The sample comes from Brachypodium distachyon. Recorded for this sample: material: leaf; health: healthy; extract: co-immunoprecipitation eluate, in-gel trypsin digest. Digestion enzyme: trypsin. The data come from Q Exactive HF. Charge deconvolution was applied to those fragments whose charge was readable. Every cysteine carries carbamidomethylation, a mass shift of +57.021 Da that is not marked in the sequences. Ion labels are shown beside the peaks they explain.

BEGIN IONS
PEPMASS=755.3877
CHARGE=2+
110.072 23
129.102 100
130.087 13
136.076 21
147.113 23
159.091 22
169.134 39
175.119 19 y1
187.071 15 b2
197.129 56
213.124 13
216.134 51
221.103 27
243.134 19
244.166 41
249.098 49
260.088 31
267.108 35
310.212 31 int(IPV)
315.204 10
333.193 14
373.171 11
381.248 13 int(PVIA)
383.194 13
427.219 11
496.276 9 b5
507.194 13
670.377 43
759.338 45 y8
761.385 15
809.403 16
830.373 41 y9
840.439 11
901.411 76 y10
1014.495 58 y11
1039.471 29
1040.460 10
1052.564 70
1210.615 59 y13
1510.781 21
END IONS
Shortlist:
- EGIPVIAAGGNSGPDR (0.90)
Mods: none
Theoretical neutral mass: 1508.7583 Da
Precursor mass error: +1.7 ppm
Matched intensity: 30%
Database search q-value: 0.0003
Protein: Subtilisin-like protease (BRADI_2g51440v3, A0A0Q3N0I0)
Protein positions: 310-325
Organism: Brachypodium distachyon
Precursor neutral mass: 1508.761 Da
Order not shown by the fragments: E1-G2, P4-V5, G9-D15